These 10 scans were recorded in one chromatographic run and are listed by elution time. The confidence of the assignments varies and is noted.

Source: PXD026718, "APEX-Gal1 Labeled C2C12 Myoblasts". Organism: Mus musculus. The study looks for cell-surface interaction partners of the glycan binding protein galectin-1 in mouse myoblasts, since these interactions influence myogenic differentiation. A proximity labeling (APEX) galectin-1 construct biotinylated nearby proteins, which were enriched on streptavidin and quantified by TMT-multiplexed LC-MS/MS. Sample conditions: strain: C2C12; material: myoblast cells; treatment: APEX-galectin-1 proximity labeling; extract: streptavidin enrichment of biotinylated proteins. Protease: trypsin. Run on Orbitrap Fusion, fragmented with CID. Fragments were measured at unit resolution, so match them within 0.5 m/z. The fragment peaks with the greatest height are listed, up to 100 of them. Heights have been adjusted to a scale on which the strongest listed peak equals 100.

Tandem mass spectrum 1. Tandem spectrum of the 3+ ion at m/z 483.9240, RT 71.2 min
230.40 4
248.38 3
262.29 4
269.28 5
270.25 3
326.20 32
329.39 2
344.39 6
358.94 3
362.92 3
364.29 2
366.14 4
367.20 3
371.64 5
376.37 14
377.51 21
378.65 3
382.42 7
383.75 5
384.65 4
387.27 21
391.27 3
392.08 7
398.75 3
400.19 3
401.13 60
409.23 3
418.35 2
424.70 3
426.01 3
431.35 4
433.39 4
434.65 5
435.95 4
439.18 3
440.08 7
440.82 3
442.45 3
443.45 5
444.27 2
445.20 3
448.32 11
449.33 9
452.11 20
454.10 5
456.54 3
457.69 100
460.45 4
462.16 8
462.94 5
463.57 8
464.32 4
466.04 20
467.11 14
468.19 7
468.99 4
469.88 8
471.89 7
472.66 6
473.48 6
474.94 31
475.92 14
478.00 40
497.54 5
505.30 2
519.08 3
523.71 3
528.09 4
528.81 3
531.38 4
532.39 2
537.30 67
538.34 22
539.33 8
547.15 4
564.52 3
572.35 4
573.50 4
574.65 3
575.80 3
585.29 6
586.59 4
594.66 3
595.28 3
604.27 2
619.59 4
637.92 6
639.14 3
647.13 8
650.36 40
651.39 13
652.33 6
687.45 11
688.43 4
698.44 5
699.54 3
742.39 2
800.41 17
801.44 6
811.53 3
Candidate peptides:
1. K[TMT6plex]VDDIIC[Carbamidomethyl]DSR, fairly high
Modified residues: a TMT 6/10/11-plex tag on K1 and carbamidomethylation on C7 | Mass error: +0.4 ppm | Measured neutral mass: 1448.750 Da
Peak annotations: [(457.69, "b6 2+"), (537.30, "y4"), (401.13, "b5 2+"), (478.00, "precursor-H2O 3+"), (650.36, "y5"), (538.34, "y4 isotope"), (800.41, "b5"), (651.39, "y5 isotope"), (687.45, "b4"), (448.32, "b6-H2O 2+"), (801.44, "b5 isotope"), (572.35, "b3"), (262.29, "y2"), (688.43, "b4 isotope")]

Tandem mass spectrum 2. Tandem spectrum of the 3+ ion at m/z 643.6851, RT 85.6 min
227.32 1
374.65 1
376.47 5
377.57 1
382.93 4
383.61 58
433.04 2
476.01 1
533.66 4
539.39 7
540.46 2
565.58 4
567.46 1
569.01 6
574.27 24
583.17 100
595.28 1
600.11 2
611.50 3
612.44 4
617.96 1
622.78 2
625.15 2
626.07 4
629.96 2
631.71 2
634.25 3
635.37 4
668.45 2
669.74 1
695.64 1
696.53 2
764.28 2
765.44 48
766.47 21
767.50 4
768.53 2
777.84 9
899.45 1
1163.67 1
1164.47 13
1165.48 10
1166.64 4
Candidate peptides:
1. K[TMT6plex]SVQYDDVPEYK[TMT6plex], medium
2. [TMT6plex]-KSVQYDDVPEYK[TMT6plex], very low
The doubt is over which residue is modified.
Measured neutral mass: 1928.033 Da
Peak annotations (first sequence): [(583.17, "b8 2+"), (383.61, "y4 2+"), (765.44, "y4"), (574.27, "b8-H2O 2+ or b8-NH3 2+"), (766.47, "y4 isotope"), (1164.47, "b8"), (1165.48, "b8 isotope"), (539.39, "y2"), (376.47, "y1"), (533.66, "b7 2+"), (433.04, "y5 2+"), (668.45, "y3"), (540.46, "y2 isotope"), (377.57, "y1 isotope")]

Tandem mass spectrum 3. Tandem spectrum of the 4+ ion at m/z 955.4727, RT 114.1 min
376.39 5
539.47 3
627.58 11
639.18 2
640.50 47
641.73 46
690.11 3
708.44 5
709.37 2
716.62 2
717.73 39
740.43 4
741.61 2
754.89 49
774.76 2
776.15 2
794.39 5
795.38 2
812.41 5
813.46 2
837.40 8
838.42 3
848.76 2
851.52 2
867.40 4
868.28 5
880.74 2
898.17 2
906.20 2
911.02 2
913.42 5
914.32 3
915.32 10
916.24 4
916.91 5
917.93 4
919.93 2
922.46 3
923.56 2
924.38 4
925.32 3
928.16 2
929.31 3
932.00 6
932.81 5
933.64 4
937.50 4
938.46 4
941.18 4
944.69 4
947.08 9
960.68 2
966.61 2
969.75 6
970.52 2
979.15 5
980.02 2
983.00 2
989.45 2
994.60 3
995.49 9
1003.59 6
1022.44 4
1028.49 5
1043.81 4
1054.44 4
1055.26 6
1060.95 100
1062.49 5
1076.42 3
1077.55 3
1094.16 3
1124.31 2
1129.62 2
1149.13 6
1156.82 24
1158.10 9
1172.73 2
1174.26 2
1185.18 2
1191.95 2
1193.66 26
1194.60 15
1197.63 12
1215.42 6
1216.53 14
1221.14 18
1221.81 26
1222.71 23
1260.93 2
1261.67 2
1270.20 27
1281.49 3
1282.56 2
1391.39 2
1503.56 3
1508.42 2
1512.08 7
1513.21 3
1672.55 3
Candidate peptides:
1. [TMT6plex]-GFNC[Carbamidomethyl]ESK[TMT6plex]PEPEETC[Carbamidomethyl]FDK[TMT6plex]YTGN[Deamidated]TYK[TMT6plex], high
Modified residues: a TMT 6/10/11-plex tag on the N-terminus, carbamidomethylation on C4, a TMT 6/10/11-plex tag on K7, carbamidomethylation on C14, a TMT 6/10/11-plex tag on K17, deamidation on N21 and a TMT 6/10/11-plex tag on K24 | Mass error: -0.3 ppm | Measured neutral mass: 3817.862 Da
Peak annotations: [(1060.95, "b21 3+"), (640.50, "y3"), (717.73, "y8 2+"), (1193.66, "b16 2+"), (1156.82, "y15 2+"), (1221.14, "y16 2+"), (915.32, "b17 3+"), (837.40, "b5"), (932.00, "b12 2+"), (376.39, "y1"), (708.44, "b4"), (913.42, "y6"), (1062.49, "b14 2+"), (979.15, "y12 2+"), (812.41, "y5"), (924.38, "b6"), (914.32, "y6 isotope"), (1076.42, "y7"), (838.42, "b5 isotope"), (925.32, "b6 isotope"), (539.47, "y2"), (709.37, "b4 isotope"), (813.46, "y5 isotope")]

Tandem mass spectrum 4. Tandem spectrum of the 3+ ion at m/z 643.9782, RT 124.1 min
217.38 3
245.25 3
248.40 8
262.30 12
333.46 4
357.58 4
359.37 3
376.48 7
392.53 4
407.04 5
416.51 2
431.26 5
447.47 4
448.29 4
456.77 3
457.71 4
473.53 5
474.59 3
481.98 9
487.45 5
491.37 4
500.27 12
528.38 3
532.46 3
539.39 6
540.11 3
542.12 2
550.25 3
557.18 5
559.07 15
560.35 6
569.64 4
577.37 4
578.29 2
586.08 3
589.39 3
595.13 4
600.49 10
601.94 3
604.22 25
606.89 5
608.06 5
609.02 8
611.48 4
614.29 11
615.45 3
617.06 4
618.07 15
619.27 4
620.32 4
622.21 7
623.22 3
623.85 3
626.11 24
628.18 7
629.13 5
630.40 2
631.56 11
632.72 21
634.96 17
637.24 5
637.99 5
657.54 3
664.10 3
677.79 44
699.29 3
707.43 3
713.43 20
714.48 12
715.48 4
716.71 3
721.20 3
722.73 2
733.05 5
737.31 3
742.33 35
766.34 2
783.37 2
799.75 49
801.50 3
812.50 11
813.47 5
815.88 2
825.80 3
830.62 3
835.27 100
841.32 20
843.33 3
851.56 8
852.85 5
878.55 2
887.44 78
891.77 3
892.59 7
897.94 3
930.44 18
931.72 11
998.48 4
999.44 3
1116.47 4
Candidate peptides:
1. FNADEFEDMVAEK[TMT6plex]R, high
Modified residues: a TMT 6/10/11-plex tag on K13 | Mass error: -0.7 ppm | Measured neutral mass: 1928.913 Da
Peak annotations: [(835.27, "y12 2+"), (799.75, "y11 2+"), (677.79, "y9 2+"), (742.33, "y10 2+"), (604.22, "y8 2+"), (559.07, "b5-H2O"), (262.30, "b2"), (481.98, "y6 2+"), (577.37, "b5"), (532.46, "y2")]

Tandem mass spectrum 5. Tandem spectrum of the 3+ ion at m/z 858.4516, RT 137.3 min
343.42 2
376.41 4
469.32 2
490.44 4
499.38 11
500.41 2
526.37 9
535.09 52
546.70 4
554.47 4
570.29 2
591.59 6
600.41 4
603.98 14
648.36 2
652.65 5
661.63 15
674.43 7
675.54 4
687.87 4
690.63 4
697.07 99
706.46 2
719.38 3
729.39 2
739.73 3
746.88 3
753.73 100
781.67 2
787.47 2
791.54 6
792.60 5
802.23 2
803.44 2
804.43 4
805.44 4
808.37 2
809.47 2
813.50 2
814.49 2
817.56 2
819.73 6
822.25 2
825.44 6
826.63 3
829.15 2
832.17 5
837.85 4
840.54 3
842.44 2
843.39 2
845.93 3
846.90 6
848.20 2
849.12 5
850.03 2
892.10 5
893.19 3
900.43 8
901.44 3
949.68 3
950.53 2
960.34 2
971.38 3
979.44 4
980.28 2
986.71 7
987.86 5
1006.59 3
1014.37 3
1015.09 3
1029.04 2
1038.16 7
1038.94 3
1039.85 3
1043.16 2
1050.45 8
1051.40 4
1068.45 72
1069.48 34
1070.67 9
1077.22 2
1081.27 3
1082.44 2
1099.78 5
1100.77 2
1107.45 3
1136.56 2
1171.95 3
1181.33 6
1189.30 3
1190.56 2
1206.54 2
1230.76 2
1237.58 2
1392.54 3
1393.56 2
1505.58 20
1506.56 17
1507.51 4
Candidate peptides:
1. [TMT6plex]-TETITGFQVDAIPAN[Deamidated]GQTPVQR, medium
2. [TMT6plex]-TETITGFQVDAIPANGQ[Deamidated]TPVQR, very low
The doubt is over which residue is modified.
Measured neutral mass: 2572.333 Da
Peak annotations (first sequence): [(753.73, "b12 2+"), (697.07, "b11 2+"), (1068.45, "y10"), (535.09, "y10 2+"), (1069.48, "y10 isotope"), (1505.58, "b12"), (1506.56, "b12 isotope"), (661.63, "b10 2+"), (603.98, "b9 2+"), (499.38, "y4"), (1050.45, "y10-H2O"), (900.43, "y8"), (674.43, "b4"), (979.44, "b7"), (600.41, "y5"), (675.54, "b4 isotope"), (1051.40, "y10-H2O isotope"), (1392.54, "b11"), (971.38, "y9"), (901.44, "y8 isotope"), (1107.45, "b8"), (500.41, "y4 isotope"), (1393.56, "b11 isotope"), (980.28, "b7 isotope")]

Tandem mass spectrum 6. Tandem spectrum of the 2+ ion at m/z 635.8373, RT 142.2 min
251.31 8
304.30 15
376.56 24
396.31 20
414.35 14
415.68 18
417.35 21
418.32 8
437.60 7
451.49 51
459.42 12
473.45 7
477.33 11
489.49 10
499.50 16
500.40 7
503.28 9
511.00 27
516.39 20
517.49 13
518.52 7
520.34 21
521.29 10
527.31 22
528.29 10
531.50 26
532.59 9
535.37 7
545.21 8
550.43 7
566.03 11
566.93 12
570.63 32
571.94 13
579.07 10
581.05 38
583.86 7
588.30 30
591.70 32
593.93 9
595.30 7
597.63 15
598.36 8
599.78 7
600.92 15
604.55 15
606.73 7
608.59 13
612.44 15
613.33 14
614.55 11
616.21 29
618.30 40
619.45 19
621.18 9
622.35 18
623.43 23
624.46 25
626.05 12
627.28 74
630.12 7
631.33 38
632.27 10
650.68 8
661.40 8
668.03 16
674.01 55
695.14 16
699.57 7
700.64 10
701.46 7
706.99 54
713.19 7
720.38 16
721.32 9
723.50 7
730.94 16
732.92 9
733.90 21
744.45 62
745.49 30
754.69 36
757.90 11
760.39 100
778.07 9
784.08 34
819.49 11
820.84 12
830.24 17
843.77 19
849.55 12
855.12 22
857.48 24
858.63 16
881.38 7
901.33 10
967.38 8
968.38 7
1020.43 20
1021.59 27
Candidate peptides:
1. YSYLLDVLER, high
Modified residues: none | Mass error: -0.4 ppm | Measured neutral mass: 1269.660 Da
Peak annotations: [(627.28, "precursor-H2O 2+"), (744.45, "y6"), (631.33, "y5"), (745.49, "y6 isotope"), (511.00, "y8 2+"), (857.48, "y7"), (527.31, "b4"), (417.35, "y3"), (1020.43, "y8"), (516.39, "y4"), (396.31, "b3-H2O"), (622.35, "b5-H2O"), (858.63, "y7 isotope"), (304.30, "y2"), (414.35, "b3"), (528.29, "b4 isotope"), (632.27, "y5 isotope"), (967.38, "b8"), (251.31, "b2"), (418.32, "y3 isotope")]

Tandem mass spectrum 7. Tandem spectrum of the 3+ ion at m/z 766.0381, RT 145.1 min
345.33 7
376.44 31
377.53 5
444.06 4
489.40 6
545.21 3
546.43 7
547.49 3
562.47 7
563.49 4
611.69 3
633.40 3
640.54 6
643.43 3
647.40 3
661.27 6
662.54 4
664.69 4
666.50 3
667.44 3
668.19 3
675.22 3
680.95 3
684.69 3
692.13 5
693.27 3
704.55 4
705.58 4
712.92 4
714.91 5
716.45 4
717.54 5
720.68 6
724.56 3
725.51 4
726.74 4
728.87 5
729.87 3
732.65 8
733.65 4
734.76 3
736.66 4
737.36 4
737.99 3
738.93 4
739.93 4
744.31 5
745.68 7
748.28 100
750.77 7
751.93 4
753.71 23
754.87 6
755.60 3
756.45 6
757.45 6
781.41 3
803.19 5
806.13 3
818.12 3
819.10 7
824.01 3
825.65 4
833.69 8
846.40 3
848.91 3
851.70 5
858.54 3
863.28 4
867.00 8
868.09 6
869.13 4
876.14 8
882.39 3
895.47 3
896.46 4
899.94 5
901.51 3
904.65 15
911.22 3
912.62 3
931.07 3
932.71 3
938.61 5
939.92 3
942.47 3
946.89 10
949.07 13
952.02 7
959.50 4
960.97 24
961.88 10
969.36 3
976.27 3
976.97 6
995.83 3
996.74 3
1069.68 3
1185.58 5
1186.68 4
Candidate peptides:
1. SC[Carbamidomethyl]TTLENYNFELYDGLK[TMT6plex], fairly high
Modified residues: carbamidomethylation on C2 and a TMT 6/10/11-plex tag on K17 | Mass error: -0.3 ppm | Measured neutral mass: 2295.092 Da
Peak annotations: [(376.44, "y1"), (960.97, "b16 2+"), (904.65, "b15 2+"), (876.14, "b14 2+"), (546.43, "y3"), (489.40, "y2"), (377.53, "y1 isotope"), (547.49, "y3 isotope"), (969.36, "b8")]

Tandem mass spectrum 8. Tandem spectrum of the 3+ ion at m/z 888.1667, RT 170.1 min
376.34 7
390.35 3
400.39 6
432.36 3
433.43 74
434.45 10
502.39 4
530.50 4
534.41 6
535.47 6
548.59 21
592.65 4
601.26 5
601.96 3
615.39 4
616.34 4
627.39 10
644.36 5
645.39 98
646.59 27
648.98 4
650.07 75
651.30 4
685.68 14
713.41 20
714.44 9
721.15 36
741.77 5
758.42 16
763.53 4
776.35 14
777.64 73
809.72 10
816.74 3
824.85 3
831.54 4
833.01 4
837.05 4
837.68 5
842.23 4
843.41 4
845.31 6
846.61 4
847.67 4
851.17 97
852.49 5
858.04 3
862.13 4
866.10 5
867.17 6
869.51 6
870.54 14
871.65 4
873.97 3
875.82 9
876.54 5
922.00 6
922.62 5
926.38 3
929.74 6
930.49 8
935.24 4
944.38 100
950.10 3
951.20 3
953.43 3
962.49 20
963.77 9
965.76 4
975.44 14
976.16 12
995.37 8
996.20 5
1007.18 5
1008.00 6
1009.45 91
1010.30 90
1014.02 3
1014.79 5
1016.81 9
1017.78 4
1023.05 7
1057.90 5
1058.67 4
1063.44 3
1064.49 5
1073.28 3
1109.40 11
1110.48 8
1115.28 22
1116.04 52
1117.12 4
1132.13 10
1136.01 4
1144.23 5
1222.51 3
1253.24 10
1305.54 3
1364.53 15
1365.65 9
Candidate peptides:
1. [TMT6plex]-GLPTDK[TMT6plex]IDAALFWMPN[Deamidated]GK[TMT6plex], high
Modified residues: a TMT 6/10/11-plex tag on the N-terminus, a TMT 6/10/11-plex tag on K6, deamidation on N16 and a TMT 6/10/11-plex tag on K18 | Mass error: -1.0 ppm | Measured neutral mass: 2661.478 Da
Peak annotations: [(944.38, "b13 2+"), (645.39, "y4"), (851.17, "b12 2+"), (1009.45, "b14 2+"), (650.07, "b8 2+"), (433.43, "y2"), (777.64, "b11 2+"), (1116.04, "b16 2+"), (721.15, "b10 2+"), (713.41, "b5"), (962.49, "y6"), (758.42, "y5-H2O"), (1364.53, "y10"), (975.44, "y13 2+"), (776.35, "y5"), (685.68, "b9 2+"), (1109.40, "y7"), (627.39, "y4-H2O"), (1132.13, "y16 2+"), (434.45, "y2 isotope"), (714.44, "b5 isotope"), (1365.65, "y10 isotope"), (1110.48, "y7 isotope"), (376.34, "y1"), (400.39, "b2"), (1144.23, "b17 2+"), (1222.51, "y8")]

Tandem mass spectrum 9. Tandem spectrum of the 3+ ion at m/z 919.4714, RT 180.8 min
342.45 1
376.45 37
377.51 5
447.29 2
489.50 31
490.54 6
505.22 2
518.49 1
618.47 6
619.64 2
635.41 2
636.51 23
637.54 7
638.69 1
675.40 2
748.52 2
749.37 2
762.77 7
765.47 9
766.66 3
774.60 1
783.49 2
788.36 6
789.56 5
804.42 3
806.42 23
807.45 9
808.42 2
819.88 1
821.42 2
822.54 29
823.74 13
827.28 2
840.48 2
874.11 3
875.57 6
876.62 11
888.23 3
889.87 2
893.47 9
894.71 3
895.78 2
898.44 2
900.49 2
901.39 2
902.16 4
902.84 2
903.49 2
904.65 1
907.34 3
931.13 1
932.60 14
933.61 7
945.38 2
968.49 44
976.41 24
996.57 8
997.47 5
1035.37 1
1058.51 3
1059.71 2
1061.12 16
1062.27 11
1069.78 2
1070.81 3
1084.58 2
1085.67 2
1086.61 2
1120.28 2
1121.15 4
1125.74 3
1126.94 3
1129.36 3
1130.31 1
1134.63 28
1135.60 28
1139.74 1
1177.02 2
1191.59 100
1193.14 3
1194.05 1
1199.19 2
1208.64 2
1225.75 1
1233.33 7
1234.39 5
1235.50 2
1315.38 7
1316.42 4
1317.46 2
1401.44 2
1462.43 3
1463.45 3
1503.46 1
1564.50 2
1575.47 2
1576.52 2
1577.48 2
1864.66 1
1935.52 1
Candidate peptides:
1. GQGVYLGMPGC[Carbamidomethyl]LPAYDALAGEFIK[TMT6plex], high
Modified residues: carbamidomethylation on C11 and a TMT 6/10/11-plex tag on K24 | Mass error: +0.3 ppm | Measured neutral mass: 2755.392 Da
Peak annotations: [(376.45, "y1"), (489.50, "y2"), (822.54, "y5"), (1134.63, "b22 2+"), (976.41, "y16 2+"), (636.51, "y3"), (806.42, "b8"), (1061.12, "b21 2+ or y18-H2O 2+"), (932.60, "b18 2+ or a10"), (893.47, "y6"), (807.45, "b8 isotope"), (765.47, "y4"), (996.57, "b20 2+"), (762.77, "y12 2+"), (637.54, "y3 isotope"), (490.54, "y2 isotope"), (788.36, "b8-H2O"), (377.51, "y1 isotope"), (804.42, "y5-H2O"), (766.66, "y4 isotope"), (1126.94, "y19 2+"), (1125.74, "b22-H2O 2+"), (675.40, "b7")]

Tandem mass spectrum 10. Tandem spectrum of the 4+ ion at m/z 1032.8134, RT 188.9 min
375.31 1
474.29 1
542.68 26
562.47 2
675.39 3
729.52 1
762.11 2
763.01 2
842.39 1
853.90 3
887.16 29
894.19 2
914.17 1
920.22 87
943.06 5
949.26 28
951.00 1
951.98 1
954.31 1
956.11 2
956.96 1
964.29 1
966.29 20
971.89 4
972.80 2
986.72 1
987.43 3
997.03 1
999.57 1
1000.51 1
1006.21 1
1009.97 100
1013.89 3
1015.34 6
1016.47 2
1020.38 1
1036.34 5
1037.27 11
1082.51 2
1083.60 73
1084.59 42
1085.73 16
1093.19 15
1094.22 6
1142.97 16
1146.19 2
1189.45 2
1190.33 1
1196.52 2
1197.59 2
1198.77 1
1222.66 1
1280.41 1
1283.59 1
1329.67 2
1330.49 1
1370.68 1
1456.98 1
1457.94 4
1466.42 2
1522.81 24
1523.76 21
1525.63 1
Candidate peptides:
1. [TMT6plex]-NAPTPQEFK[TMT6plex]EGEDAVIVC[Carbamidomethyl]DVVSSLPPTIIWK[TMT6plex] via the M+1 peak, high
Modified residues: a TMT 6/10/11-plex tag on the N-terminus, a TMT 6/10/11-plex tag on K9, carbamidomethylation on C18 and a TMT 6/10/11-plex tag on K31 | Measured neutral mass: 4127.224 Da (M+1 peak)
Peak annotations: [(1083.60, "y7"), (1084.59, "y7 isotope"), (949.26, "b7-H2O"), (542.68, "y7 2+"), (1522.81, "b24 2+"), (1142.97, "b17 2+"), (1093.19, "b16 2+"), (1036.34, "b15 2+"), (971.89, "y15 2+"), (675.39, "y3"), (1196.52, "y8"), (562.47, "y2"), (1197.59, "y8 isotope")]